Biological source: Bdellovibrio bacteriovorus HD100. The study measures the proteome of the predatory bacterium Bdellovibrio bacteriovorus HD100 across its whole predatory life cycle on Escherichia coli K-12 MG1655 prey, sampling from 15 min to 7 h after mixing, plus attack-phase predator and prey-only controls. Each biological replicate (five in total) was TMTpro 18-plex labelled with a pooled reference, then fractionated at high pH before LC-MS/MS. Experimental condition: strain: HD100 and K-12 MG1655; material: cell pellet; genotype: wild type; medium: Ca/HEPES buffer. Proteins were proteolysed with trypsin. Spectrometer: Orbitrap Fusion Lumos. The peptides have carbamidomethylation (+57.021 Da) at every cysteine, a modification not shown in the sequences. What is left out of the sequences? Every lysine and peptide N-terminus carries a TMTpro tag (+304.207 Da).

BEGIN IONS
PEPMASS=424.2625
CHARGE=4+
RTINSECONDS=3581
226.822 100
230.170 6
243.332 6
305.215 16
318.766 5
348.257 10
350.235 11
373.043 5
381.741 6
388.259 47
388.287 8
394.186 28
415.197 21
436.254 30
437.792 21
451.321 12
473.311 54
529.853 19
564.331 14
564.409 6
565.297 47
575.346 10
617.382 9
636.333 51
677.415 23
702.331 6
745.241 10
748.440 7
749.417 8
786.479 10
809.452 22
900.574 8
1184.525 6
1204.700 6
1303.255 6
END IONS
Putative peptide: MEALAVPAKR 99%
Modifications: only the fixed ones | Calculated mass: 1693.0206 Da | Error: +0.2 ppm | Matched intensity: 60% | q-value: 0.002 | Neutral mass: 1693.021 Da | Residues the ladder does not order: A8-R10
Assigned peaks: {"y3^3": 226.822, "y6^2": 473.311, "b3": 636.333, "b2": 565.297, "y4^2": 388.259, "b1": 436.254, "y5^2": 437.792, "y7^2": 529.853, "cleaved tag": 305.215, "b4": 749.417}